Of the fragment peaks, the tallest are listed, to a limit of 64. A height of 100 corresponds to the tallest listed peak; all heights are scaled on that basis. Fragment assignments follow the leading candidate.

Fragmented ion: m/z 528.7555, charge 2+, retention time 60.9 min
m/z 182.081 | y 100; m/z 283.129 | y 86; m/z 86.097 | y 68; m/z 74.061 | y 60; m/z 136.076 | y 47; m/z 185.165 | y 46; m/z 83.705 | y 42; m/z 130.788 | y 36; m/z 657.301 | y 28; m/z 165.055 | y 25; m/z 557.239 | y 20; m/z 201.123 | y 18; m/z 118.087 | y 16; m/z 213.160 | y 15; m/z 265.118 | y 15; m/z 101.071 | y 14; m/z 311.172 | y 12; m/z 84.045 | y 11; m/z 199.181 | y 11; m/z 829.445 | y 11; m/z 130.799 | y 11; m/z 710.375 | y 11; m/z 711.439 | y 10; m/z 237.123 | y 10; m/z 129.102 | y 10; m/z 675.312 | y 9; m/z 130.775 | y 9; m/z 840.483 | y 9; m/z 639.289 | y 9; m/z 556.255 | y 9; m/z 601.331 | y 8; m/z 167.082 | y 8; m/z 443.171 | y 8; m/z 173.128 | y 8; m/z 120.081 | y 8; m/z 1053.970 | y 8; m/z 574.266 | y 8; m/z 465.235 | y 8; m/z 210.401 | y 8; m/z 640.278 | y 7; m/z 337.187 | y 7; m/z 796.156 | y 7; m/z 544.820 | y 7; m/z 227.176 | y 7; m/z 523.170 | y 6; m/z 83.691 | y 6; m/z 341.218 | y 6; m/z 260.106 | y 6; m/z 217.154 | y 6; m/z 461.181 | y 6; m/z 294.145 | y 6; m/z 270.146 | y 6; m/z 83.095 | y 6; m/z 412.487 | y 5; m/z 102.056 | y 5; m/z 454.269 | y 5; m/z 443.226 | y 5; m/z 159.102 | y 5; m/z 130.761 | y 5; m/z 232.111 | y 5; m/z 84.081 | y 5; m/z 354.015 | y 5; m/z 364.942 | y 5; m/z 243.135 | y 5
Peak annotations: 182.081 -> y1 | 283.129 -> y2 | 710.375 -> y6 | 260.106 -> b2 | 461.181 -> b4 | 574.266 -> b5 | 675.312 -> b6 | 265.118 -> y2-H2O | 465.235 -> y4-H2O | 443.171 -> b4-H2O | 556.255 -> b5-H2O | 557.239 -> b5-NH3 | 657.301 -> b6-H2O | 101.071 -> a1 | 232.111 -> a2 | 173.128 -> int TV-CO | 201.123 -> int TV | 74.061 -> imm(T) | 84.045 -> imm(Q-NH3) | 86.097 -> imm(L/I) | 136.076 -> imm(Y)
First choice: QMSNITVTY
Assignment confidence: 99%
Calculated mass: 1055.4957 Da
Explained intensity: 55%
Protein's organism: Homo sapiens
Order not fixed by the main ion series: Q1-M2

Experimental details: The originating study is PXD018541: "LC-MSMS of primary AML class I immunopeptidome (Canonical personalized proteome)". Sample from Homo sapiens. The study sought tumor-specific antigens for an anti-leukemia vaccine by deep profiling of MHC class I-presented peptides from primary acute myeloid leukemia samples of 19 patients. Immunopeptidomes were searched against personalized canonical proteomes derived from each patient's RNA sequencing. One patient sample was expanded as a xenograft tumor in immunodeficient mice. Experimental condition: material: leukemic blasts; clinical group: acute myeloid leukemia; extract: MHC class I peptides. The peptides were analyzed without enzymatic digestion. Note that the instrument was Q Exactive HF.